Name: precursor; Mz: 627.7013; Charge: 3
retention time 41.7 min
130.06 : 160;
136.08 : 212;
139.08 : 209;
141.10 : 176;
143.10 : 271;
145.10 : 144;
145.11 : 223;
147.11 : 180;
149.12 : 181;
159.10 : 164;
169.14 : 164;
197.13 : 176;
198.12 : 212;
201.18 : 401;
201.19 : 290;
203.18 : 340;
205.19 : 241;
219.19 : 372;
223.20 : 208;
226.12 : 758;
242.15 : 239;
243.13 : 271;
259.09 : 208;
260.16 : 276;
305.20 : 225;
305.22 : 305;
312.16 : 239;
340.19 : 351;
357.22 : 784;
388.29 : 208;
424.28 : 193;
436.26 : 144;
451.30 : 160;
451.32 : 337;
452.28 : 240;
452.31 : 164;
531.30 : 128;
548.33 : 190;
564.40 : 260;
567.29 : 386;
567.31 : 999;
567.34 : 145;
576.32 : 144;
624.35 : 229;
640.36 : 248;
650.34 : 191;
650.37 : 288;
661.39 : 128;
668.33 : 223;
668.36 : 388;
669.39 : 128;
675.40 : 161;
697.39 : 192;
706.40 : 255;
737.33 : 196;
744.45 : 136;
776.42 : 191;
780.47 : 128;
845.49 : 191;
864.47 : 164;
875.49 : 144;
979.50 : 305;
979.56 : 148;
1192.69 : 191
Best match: (+304.21)-FDTPVDK(+304.21)LPQL
Reliability: secure
Modified residues: an iTRAQ 8-plex tag on the N-terminus and an iTRAQ 8-plex tag on K7; Calculated monoisotopic mass: 1880.0869 Da; Share of listed intensity explained: 34%; Bonds covered: 9 of 10; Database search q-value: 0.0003; Stretches of unproven order: P4-V5
Identified fragments: y2+ = 260.16, y3+ = 357.22, b1+ = 452.28, b2+ = 567.31, b3+ = 668.36, b5+ = 864.47, b6+ = 979.50, b7++ = 706.40, b10++ = 875.49, y2-H2O+ = 242.15, y2-NH3+ = 243.13, y3-NH3+ = 340.19, b3-H2O+ = 650.34, b7-H2O++ = 697.39, a1+ = 424.28, a3+ = 640.36, int PVDK(+304.21) = 744.45

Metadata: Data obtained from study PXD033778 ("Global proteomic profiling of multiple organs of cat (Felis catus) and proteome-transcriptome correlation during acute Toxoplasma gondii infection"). Organism: Felis catus. Sample conditions: time: 7 days post-infection. enzyme=trypsin. MS/MS acquired on TripleTOF 5600.